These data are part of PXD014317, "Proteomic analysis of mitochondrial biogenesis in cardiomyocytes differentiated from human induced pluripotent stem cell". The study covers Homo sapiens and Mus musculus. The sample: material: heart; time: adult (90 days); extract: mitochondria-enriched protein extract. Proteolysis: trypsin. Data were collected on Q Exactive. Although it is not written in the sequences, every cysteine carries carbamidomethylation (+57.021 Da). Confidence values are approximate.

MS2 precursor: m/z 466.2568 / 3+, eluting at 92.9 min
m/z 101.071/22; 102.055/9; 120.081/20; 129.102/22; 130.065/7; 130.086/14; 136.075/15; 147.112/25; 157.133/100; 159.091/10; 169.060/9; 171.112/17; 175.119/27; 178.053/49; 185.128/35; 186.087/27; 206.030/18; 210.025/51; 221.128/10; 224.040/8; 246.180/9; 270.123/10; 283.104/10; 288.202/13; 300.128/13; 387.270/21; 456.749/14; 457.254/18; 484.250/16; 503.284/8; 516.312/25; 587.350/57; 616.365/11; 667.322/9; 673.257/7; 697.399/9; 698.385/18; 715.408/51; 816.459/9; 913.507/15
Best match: ALGQNPTQAEVLR, probability 99%
Formula: C59H101N19O20 | Calculated mass: 1395.7470 Da | Precursor mass error: +1.1 ppm | Explained intensity: 60% | Measured neutral mass: 1395.749 Da | Stretches of unproven order: A1-L2, G3-N5
Annotation: {"157.133": "a2", "587.350": "y5", "715.408": "y6", "185.128": "b2", "186.087": "internal GQ", "175.119": "y1", "516.312": "y4", "101.071": "Q immonium", "387.270": "y3", "457.254": "y8^2+", "698.385": "y6-NH3", "171.112": "internal LG", "484.250": "b5", "913.507": "y8", "288.202": "y2", "300.128": "internal GQN", "816.459": "y7", "697.399": "y6-H2O", "102.055": "E immonium"}